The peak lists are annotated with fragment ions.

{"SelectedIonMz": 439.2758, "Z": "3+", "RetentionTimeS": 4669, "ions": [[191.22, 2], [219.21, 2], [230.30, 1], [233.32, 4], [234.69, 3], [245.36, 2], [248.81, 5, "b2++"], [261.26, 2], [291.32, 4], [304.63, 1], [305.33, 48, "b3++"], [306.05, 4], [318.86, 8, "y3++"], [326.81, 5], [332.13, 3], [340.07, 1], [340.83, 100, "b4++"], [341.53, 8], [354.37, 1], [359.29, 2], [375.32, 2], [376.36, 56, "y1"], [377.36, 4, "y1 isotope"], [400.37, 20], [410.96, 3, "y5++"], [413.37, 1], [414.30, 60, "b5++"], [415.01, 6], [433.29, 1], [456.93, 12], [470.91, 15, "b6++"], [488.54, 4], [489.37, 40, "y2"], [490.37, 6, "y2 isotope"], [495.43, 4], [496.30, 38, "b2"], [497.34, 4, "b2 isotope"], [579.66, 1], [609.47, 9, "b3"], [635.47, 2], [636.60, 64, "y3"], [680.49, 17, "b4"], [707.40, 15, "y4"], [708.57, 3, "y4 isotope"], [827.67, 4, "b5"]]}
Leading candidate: [TMT6plex]-EHLAFIK[TMT6plex]
P(correct): 99%
Elemental formula: C57[13C]8H104N12[15N]2O14 | Calculated monoisotopic mass: 1314.8066 Da | Intensity explained: 84%

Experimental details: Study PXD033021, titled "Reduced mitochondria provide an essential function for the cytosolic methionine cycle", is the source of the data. In terms of species, the sample is from Paratrimastix pyriformis. Experimental condition: material: cells; tmt channels: differential centrifugation subcellular fractions (LOPIT). The protease here was trypsin. Instrument used: Orbitrap Fusion. Fragmentation used: CID. Fragment m/z values are accurate only to about 0.5.